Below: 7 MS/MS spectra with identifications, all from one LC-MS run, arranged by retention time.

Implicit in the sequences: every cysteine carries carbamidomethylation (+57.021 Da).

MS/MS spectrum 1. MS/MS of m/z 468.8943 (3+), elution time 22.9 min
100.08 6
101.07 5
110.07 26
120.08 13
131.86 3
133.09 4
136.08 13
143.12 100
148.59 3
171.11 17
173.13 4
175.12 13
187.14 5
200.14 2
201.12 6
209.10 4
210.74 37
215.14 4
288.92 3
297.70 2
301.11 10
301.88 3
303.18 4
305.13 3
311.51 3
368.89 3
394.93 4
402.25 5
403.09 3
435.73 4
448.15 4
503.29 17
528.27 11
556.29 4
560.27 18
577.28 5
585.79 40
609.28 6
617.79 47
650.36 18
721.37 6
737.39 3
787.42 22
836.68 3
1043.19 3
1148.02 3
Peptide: AVDGQM(+15.99)HFTVQR
P(correct): 0.99
Also possible: none
Modifications: oxidation on M6; Matched intensity: 73%; Bonds covered: 8 of 11; From protein: UDP-N-acetylmuramate--L-alanine ligase (murC, Q0K6M5); Protein positions: 251-262; Residues the ladder does not order: A1-V2, G4-M6
Peak identities:
175.12 → y1
303.18 → y2
402.25 → y3
503.29 → y4
650.36 → y5
787.42 → y6
560.27 → y9^2
617.79 → y10^2
171.11 → b2
528.27 → y9-CH4SO^2
585.79 → y10-CH4SO^2
143.12 → a2
173.13 → TV-CO internal
201.12 → TV internal
301.11 → DGQ internal
448.15 → DGQM(+15.99) internal
101.07 → immonium Q
110.07 → immonium H
120.08 → immonium F

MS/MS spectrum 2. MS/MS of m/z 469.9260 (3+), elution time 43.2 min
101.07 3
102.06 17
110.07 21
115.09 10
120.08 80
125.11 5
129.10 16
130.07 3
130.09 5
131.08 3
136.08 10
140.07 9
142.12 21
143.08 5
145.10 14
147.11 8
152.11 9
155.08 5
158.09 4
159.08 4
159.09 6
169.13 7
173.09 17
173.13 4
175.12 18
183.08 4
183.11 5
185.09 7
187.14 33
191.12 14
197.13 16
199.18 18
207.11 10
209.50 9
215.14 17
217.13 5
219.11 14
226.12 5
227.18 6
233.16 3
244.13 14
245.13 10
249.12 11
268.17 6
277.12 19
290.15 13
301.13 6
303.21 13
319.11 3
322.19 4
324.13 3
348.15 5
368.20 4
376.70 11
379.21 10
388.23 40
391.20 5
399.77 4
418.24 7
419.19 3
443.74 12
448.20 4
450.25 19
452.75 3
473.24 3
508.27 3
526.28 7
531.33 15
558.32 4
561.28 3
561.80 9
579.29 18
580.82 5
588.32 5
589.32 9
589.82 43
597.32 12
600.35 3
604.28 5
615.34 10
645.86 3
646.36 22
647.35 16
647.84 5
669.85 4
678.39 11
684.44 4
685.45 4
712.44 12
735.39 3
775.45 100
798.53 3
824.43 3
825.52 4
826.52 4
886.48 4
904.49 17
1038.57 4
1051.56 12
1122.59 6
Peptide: LTAAFEPFLDRK
P(correct): 0.99
Also possible: none
Modifications: none; Matched intensity: 59%; Bonds covered: 11 of 11; From protein: Transcription antitermination protein NusB (nusB, Q0K7T8); Protein positions: 91-102; Residues the ladder does not order: none
Peak identities:
147.11 → y1
303.21 → y2
418.24 → y3
531.33 → y4
678.39 → y5
775.45 → y6
388.23 → y6^2
904.49 → y7
452.75 → y7^2
1051.56 → y8
526.28 → y8^2
1122.59 → y9
561.80 → y9^2
597.32 → y10^2
647.84 → y11^2
215.14 → b2
129.10 → y1-H2O
130.09 → y1-NH3
886.48 → y7-H2O
443.74 → y7-H2O^2
588.32 → y10-H2O^2
197.13 → b2-H2O
268.17 → b3-H2O
187.14 → a2
115.09 → AA-CO internal
143.08 → AA internal
145.10 → TA-CO internal
155.08 → TA-H2O internal
173.09 → TA internal
191.12 → AF-CO internal
217.13 → PF-CO internal
219.11 → AF internal
226.12 → TAA-H2O internal
244.13 → TAA internal
245.13 → PF internal
249.12 → FE-CO internal
277.12 → FE internal
290.15 → AAF internal
348.15 → AFE internal
391.20 → TAAF internal
419.19 → AAFE internal
473.24 → PFLD internal
102.06 → immonium E
120.08 → immonium F

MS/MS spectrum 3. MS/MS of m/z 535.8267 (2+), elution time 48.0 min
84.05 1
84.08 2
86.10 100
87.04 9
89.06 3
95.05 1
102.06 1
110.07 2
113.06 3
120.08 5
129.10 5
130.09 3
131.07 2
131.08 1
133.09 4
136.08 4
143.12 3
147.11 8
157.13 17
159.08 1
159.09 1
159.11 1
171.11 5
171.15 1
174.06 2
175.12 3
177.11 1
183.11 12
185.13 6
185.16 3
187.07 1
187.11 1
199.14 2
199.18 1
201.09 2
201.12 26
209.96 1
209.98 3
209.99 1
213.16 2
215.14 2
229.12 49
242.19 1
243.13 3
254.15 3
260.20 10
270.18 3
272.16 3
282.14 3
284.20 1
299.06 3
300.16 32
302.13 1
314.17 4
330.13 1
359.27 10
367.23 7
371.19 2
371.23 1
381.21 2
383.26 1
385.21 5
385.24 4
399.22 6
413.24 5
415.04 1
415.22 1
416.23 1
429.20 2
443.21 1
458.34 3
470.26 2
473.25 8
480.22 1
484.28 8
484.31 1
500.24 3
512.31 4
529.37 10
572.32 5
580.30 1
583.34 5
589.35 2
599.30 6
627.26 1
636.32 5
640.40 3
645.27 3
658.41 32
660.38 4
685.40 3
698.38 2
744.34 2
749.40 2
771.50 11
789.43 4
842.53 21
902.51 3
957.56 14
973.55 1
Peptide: LDAIEAVVLK
P(correct): 0.99
Also possible: none
Modifications: none; Matched intensity: 72%; Bonds covered: 9 of 9; From protein: Hydrogenase transcriptional regulatory protein HoxA (hoxA, P29267); Protein positions: 437-446; Residues the ladder does not order: none
Peak identities:
147.11 → y1
260.20 → y2
359.27 → y3
458.34 → y4
529.37 → y5
658.41 → y6
771.50 → y7
842.53 → y8
957.56 → y9
229.12 → b2
300.16 → b3
413.24 → b4
129.10 → y1-H2O
130.09 → y1-NH3
242.19 → y2-H2O
640.40 → y6-H2O
282.14 → b3-H2O
201.12 → a2
272.16 → a3
385.24 → a4
143.12 → AV-CO internal
157.13 → AI-CO internal
159.08 → DA-CO internal
171.11 → AV internal
171.15 → VV-CO internal
185.13 → AI internal
185.16 → VL-CO internal
187.07 → DA internal
199.14 → VV internal
201.09 → EA internal
213.16 → VL internal
215.14 → IE-CO internal
243.13 → IE internal
270.18 → AVV internal
314.17 → AIE internal
383.26 → AVVL internal
385.21 → AIEA internal
399.22 → EAVV internal
429.20 → DAIE internal
84.05 → immonium E-H2O
84.08 → immonium K-NH3
86.10 → immonium L/I
102.06 → immonium E
Probable co-eluting peptide: VSDIDDVILVGGM(+15.99)TR, charge 3, m/z 535.94; its peaks: y1 175.12, b2 187.11, b3 302.13, b4 415.22, y4 480.22, y6 636.32, b6 645.27, b7 744.34, y7 749.40

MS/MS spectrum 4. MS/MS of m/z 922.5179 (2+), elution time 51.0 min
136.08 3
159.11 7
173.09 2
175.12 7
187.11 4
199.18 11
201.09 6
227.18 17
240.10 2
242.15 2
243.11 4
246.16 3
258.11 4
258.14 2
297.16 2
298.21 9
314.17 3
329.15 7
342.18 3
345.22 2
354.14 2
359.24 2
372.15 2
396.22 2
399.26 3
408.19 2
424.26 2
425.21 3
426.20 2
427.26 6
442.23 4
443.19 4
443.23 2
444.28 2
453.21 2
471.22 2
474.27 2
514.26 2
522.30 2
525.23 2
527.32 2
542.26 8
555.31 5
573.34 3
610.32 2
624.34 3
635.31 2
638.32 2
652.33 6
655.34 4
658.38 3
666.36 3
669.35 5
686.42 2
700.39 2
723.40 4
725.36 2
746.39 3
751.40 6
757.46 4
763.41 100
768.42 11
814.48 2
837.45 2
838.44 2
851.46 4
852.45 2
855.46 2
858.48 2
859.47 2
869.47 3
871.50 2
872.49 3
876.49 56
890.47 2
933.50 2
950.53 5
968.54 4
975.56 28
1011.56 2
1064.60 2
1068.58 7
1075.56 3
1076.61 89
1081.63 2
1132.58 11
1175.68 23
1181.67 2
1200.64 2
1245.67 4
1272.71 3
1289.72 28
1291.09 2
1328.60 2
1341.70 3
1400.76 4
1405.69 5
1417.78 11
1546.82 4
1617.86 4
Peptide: LLAEQNVTVLPGSYLAR
P(correct): 0.99
Also possible: none
Modifications: none; Matched intensity: 79%; Bonds covered: 14 of 16; From protein: Aminotransferase, class I and II (H16_A2065, Q0KA06); Protein positions: 345-361; Residues the ladder does not order: G12-S13
Peak identities:
175.12 → y1
246.16 → y2
359.24 → y3
522.30 → y4
666.36 → y6
763.41 → y7
876.49 → y8
975.56 → y9
1076.61 → y10
1175.68 → y11
1289.72 → y12
1417.78 → y13
1546.82 → y14
1617.86 → y15
227.18 → b2
298.21 → b3
427.26 → b4
555.31 → b5
669.35 → b6
768.42 → b7
869.47 → b8
968.54 → b9
1081.63 → b10
746.39 → y7-NH3
858.48 → y8-H2O
859.47 → y8-NH3
1400.76 → y13-NH3
700.39 → y13-H2O^2
652.33 → b6-NH3
751.40 → b7-NH3
851.46 → b8-H2O
852.45 → b8-NH3
950.53 → b9-H2O
1064.60 → b10-NH3
199.18 → a2
399.26 → a4
527.32 → a5
173.09 → AE-CO internal
201.09 → AE internal
240.10 → EQ-H2O internal
243.11 → QN internal
258.11 → EQ internal
314.17 → LAE internal
329.15 → AEQ internal
342.18 → QNV internal
354.14 → EQN-H2O internal
372.15 → EQN internal
442.23 → LAEQ internal
443.19 → AEQN internal
443.23 → QNVT internal
471.22 → EQNV internal
136.08 → immonium Y
Probable co-eluting peptide: SVAEDYLGGHGEITEGMM(+15.99)NAIEVGIR, charge 3, m/z 922.10; its peaks: b2 187.11, b3 258.14, y3 345.22, y5 573.34, y6 686.42, y7 757.46, y8 871.50, b13 1328.60

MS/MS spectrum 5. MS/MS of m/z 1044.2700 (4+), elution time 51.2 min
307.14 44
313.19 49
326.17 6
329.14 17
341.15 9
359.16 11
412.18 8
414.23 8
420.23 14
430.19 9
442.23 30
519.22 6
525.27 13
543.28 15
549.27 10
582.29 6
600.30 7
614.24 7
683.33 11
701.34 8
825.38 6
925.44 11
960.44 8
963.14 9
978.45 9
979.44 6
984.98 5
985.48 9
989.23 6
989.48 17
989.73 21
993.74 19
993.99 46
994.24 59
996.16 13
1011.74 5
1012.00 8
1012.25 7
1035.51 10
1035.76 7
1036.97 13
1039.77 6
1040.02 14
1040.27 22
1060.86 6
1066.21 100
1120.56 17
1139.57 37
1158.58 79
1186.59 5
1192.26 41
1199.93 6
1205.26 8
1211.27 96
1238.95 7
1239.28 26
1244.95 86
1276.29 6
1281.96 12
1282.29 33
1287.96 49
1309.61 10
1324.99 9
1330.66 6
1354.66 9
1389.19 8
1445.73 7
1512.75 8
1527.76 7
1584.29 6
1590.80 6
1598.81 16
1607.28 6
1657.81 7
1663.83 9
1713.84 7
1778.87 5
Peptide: IAQETGTGGYPIVIRPSFTLGGSGGGIAYNREEFEEICK
P(correct): 0.90
Also possible: none
Modifications: only the fixed ones; Matched intensity: 67%; Bonds covered: 18 of 38; From protein: Carbamoyl phosphate synthase large chain (carB2, Q0K8Y0); Protein positions: 162-200; Residues the ladder does not order: I1-A2, P11-I12, P16-L20, G21-E33, F34-E35, C38-K39
Peak identities:
307.14 → y2
420.23 → y3
549.27 → y4
825.38 → y6
1036.97 → y19^2
1309.61 → y24^2
925.44 → y25^3
963.14 → y26^3
996.16 → y27^3
1598.81 → y29^2
1066.21 → y29^3
1120.56 → y30^3
1139.57 → y31^3
1158.58 → y32^3
1192.26 → y33^3
1211.27 → y34^3
1244.95 → y35^3
1287.96 → y36^3
1330.66 → y37^3
313.19 → b3
442.23 → b4
543.28 → b5
600.30 → b6
701.34 → b7
978.45 → b10
1778.87 → y33-H2O^2
525.27 → b5-H2O
582.29 → b6-H2O
683.33 → b7-H2O
960.44 → b10-H2O
414.23 → a4
1039.77 → p-H2O^4
1040.02 → p-NH3^4
329.14 → AQE internal
341.15 → QET-H2O internal
359.16 → QET internal
430.19 → AQET internal
1040.27 → p-NH3^4 iso1

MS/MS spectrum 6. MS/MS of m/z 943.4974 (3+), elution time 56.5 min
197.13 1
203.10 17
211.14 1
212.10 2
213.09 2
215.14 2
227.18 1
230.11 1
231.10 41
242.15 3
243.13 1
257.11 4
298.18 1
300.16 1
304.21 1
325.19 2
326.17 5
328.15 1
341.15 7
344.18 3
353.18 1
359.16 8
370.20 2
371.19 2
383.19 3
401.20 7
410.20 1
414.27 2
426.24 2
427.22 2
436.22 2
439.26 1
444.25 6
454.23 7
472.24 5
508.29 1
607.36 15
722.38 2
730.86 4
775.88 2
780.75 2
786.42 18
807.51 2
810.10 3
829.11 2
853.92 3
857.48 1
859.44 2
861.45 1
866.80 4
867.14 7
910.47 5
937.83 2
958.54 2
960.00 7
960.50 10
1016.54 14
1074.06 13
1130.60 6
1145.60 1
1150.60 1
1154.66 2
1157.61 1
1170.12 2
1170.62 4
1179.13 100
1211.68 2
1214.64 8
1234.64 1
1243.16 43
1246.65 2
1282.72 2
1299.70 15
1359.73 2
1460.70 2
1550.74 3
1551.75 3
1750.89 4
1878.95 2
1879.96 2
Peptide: TEIGAPIDIVLRPGCYLTHDVGIYR
P(correct): 0.99
Also possible: none
Modifications: only the fixed ones; Matched intensity: 79%; Bonds covered: 15 of 24; From protein: Amino acid aldolase or racemase (H16_B1211, Q0K1X3); Protein positions: 263-287; Residues the ladder does not order: T1-E2, P13-T18, G22-R25
Peak identities:
508.29 → y4
607.36 → y5
722.38 → y6
859.44 → y7
1550.74 → y13
775.88 → y13^2
853.92 → y14^2
910.47 → y15^2
960.00 → y16^2
1016.54 → y17^2
1074.06 → y18^2
1130.60 → y19^2
1179.13 → y20^2
1214.64 → y21^2
1243.16 → y22^2
829.11 → y22^3
1299.70 → y23^2
866.80 → y23^3
231.10 → b2
344.18 → b3
401.20 → b4
472.24 → b5
353.18 → y6-NH3^2
1170.12 → y20-H2O^2
1170.62 → y20-NH3^2
1234.64 → y22-NH3^2
213.09 → b2-H2O
326.17 → b3-H2O
383.19 → b4-H2O
454.23 → b5-H2O
203.10 → a2
444.25 → a5
197.13 → LT-H2O internal
211.14 → PI internal
215.14 → LT internal
242.15 → IGA internal
243.13 → EI internal
300.16 → EIG internal
371.19 → EIGA internal
439.26 → PIDI internal
867.14 → y23^3 iso1
960.50 → y16^2 iso1
1551.75 → y13 iso1

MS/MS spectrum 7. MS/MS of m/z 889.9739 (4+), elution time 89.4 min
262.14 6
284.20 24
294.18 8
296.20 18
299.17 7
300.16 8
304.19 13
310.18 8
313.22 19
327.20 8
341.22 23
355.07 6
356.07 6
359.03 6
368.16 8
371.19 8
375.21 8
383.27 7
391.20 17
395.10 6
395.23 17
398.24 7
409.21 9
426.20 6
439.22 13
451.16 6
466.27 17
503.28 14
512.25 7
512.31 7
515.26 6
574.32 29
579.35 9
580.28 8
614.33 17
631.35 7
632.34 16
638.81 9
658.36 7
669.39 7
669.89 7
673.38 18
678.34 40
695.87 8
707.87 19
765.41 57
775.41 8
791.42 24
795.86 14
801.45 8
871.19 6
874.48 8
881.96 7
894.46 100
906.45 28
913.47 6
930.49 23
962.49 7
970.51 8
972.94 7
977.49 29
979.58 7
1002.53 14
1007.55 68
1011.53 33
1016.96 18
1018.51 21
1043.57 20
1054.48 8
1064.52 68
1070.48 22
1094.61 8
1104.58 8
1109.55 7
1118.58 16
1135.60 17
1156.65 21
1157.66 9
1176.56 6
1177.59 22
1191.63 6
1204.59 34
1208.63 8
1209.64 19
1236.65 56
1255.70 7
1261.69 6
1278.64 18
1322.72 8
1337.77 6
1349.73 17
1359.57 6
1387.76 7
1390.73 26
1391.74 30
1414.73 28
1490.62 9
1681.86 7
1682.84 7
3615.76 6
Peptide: AGIVGSFPALNARPAELLDEWLTQIEGELATFK
P(correct): 0.90
Also possible: none
Modifications: none; Matched intensity: 37%; Bonds covered: 14 of 32; From protein: Nitronate monooxygenase (nppD, Q0KEX7); Protein positions: 38-70; Residues the ladder does not order: A1-V4, S6-F7, P8-E20, G27-E28, F32-K33
Peak identities:
294.18 → y2
395.23 → y3
466.27 → y4
579.35 → y5
765.41 → y7
894.46 → y8
1007.55 → y9
1135.60 → y10
1236.65 → y11
1349.73 → y12
341.22 → b4
398.24 → b5
632.34 → b7
1011.53 → b20^2
1104.58 → b21^2
439.22 → y8-NH3^2
1118.58 → y10-NH3
614.33 → b7-H2O
1002.53 → b20-H2O^2
313.22 → a4
299.17 → ALN internal
300.16 → IEG internal
327.20 → GIVG internal
371.19 → QIE internal
391.20 → VGSF internal

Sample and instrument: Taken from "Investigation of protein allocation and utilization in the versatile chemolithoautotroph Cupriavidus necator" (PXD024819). Origin (species): Cupriavidus necator H16. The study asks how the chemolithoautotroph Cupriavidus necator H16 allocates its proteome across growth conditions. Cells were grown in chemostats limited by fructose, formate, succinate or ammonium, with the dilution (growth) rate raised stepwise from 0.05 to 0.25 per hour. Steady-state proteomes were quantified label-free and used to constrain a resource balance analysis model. The sample: strain: H16 (DSM 428); genome: GCA_000009285.2; material: whole cells; setting: chemostat steady state; medium: minimal medium, ammonium limitation (fructose carbon source); dilution rate: 0.25 per hour. Peptides were produced with trypsin as the protease. Instrument: Q Exactive HF (fragmentation by HCD).